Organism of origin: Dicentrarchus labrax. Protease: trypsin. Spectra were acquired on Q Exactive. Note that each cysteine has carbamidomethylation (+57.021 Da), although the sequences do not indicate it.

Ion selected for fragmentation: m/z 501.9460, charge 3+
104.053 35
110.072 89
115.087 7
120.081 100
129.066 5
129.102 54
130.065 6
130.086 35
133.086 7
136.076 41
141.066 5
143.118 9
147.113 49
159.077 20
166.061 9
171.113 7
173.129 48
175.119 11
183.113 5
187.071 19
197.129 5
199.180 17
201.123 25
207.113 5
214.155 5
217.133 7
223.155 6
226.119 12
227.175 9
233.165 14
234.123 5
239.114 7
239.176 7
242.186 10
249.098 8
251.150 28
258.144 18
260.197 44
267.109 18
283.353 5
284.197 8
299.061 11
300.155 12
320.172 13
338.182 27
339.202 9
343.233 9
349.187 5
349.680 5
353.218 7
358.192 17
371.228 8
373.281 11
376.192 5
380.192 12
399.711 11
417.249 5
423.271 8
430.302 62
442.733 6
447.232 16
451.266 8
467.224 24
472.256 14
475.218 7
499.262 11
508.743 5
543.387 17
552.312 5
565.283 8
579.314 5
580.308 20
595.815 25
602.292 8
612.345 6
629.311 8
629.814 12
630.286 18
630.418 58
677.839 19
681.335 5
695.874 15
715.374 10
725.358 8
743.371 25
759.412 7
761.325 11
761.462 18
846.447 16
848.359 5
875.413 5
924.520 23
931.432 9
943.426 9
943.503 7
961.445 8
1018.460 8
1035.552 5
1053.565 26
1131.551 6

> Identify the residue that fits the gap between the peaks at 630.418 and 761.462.
Peak-to-peak difference 131.044; matches methionine (M), residue mass 131.040.

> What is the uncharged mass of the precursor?
With 1.00728 as the proton mass, (m/z − 1.00728) × 3 = 1502.816 Da.

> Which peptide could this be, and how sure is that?
* LSLHEYMSLGLLK 99%

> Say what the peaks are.
imm M = 104.053; imm H = 110.072; y1-H2O = 129.102; y1-NH3 = 130.086; imm Y = 136.076; int. LG-CO = 143.118; y1 = 147.113; int. LG = 171.113; a2 = 173.129; b2-H2O = 183.113; int. LL-CO = 199.180; b2 = 201.123; b4-H2O++ = 217.133; int. LH-CO = 223.155; int. LL = 227.175; int. HE-CO = 239.114; y2-H2O = 242.186; int. HE-H2O = 249.098; int. LH = 251.150; int. SLG = 258.144; y2 = 260.197; int. HE = 267.109; int. LGL = 284.197; int. SLH-H2O = 320.172; int. SLH = 338.182; int. SLGL = 371.228; y3 = 373.281; int. LHE = 380.192; a4 = 423.271; y4 = 430.302; b4 = 451.266; int. SLHE = 467.224; y5 = 543.387; a5 = 552.312; b5 = 580.308; y10++ = 595.815; y6 = 630.418; y12++ = 695.874; a6 = 715.374; b6-H2O = 725.358; b6 = 743.371; y7 = 761.462; y8 = 924.520; b8-H2O = 943.426; b8 = 961.445; y9-H2O = 1035.552; y9 = 1053.565; b10 = 1131.551

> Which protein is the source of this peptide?
Succinate--CoA ligase [ADP-forming] subunit beta, mitochondrial (A0A8P4GGA7), residues 67 to 79 (not unique: other genes encoding it, 1).